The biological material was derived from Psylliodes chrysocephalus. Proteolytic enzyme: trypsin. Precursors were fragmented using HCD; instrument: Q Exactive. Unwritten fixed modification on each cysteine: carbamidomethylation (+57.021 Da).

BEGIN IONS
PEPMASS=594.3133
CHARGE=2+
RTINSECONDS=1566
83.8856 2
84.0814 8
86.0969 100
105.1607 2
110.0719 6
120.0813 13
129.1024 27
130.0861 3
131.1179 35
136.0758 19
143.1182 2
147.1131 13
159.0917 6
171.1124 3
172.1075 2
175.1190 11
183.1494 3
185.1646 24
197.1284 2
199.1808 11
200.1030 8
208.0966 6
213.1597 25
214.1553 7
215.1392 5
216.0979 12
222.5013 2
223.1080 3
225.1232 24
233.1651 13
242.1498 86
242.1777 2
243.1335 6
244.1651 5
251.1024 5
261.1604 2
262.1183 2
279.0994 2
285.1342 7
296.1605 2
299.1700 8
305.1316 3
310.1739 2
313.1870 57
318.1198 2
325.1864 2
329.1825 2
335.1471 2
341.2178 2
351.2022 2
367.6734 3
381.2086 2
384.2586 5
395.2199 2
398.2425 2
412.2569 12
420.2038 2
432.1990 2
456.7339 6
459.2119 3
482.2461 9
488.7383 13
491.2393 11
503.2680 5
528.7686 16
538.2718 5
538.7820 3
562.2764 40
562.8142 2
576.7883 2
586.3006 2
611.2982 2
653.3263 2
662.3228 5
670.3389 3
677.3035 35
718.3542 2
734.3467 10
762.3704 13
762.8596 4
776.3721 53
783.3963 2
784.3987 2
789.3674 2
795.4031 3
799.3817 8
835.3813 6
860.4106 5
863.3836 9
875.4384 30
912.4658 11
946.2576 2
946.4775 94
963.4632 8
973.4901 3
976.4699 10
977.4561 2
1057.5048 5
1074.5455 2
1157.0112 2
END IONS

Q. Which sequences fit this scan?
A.
#1 IQAVVDAGVCR (confident)

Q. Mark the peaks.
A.
imm. L/I 86.0969
y9 946.4775
b2 242.1498
b3 313.1870
y7 776.3721
y5 562.2764
y6 677.3035
y8 875.4384
b2-NH3 225.1232
y10-H2O^2 528.7686
b4 412.2569
y1 175.1190
y4 491.2393
internal QA 200.1030
internal QAV 299.1700
a2 214.1553
a4 384.2586
y10-NH3 1057.5048
internal AV 171.1124
y2 335.1471
internal QA-CO 172.1075
internal AV-CO 143.1182
y10 1074.5455
b3-NH3 296.1605
internal QAVV 398.2425
y2-NH3 318.1198

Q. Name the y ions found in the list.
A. y1, y2, y4, y5, y6, y7, y8, y9 and y10.

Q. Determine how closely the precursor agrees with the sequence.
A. m/z calculated: 594.3137. Resulting error: -0.7 ppm.